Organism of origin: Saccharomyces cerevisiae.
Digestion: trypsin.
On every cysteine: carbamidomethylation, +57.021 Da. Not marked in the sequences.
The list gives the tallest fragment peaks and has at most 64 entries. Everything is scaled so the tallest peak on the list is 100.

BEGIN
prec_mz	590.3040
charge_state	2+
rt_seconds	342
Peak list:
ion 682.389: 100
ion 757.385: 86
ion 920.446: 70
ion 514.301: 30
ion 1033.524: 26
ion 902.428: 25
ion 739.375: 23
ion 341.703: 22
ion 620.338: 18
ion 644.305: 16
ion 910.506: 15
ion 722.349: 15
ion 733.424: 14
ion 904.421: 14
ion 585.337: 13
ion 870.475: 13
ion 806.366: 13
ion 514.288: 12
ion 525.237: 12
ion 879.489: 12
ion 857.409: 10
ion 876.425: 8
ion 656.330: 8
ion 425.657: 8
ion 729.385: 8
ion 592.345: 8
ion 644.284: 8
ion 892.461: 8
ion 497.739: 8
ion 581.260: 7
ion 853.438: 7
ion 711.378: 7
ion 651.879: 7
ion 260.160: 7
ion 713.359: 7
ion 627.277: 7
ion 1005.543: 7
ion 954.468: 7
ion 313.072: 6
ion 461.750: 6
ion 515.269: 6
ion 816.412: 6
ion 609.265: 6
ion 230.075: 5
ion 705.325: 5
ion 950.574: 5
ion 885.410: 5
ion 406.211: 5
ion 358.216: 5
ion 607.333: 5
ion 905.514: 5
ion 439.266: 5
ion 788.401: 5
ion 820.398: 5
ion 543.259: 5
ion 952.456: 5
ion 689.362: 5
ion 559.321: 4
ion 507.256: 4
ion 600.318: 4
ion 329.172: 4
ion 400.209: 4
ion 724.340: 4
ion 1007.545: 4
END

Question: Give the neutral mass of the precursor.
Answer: The expression (m/z − 1.00728) × 2 evaluates to 1178.593 Da.

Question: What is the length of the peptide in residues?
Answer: A total of 10 residues.

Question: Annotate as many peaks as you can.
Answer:
230.075 b2
260.160 y2
525.237 b5-H2O
543.259 b5
620.338 y5-NH3
627.277 b6-NH3
644.305 b6
729.385 a7
739.375 b7-H2O
757.385 b7
879.489 y7
902.428 b8-H2O
920.446 b8
1033.524 b9

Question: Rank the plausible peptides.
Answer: DNAKNTLYLQ, 0.99

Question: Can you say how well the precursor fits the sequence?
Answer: With a calculated m/z of 590.3039, the error comes to +0.3 ppm.

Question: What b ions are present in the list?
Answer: b2, b5, b6, b7, b8 and b9.